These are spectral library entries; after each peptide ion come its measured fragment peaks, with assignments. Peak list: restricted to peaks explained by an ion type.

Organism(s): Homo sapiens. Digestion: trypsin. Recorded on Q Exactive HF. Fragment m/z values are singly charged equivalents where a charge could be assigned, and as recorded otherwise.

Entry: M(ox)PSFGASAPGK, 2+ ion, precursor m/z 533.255
147.113 23 y1
181.097 36 b2-CH4SO
204.135 16 y2
245.095 20 b2
301.186 100 y3
372.225 11 y4
501.255 13 prec-CH4SO 2+
587.313 27 y7
701.320 20 b8-CH4SO
734.381 12 y8
821.413 16 y9
Match probability: 99%

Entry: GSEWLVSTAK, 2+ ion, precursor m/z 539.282
145.060 16 b2
147.113 33 y1
159.091 74 W immonium
200.139 12 y2-H2O
201.123 32 y2-NH3
218.150 31 y2
256.093 43 b3-H2O
319.197 28 y3
388.223 12 y4-H2O
406.230 78 y4
460.178 13 b4
505.297 93 y5
618.381 100 y6
804.456 60 y7
933.499 20 y8
Match probability: 99%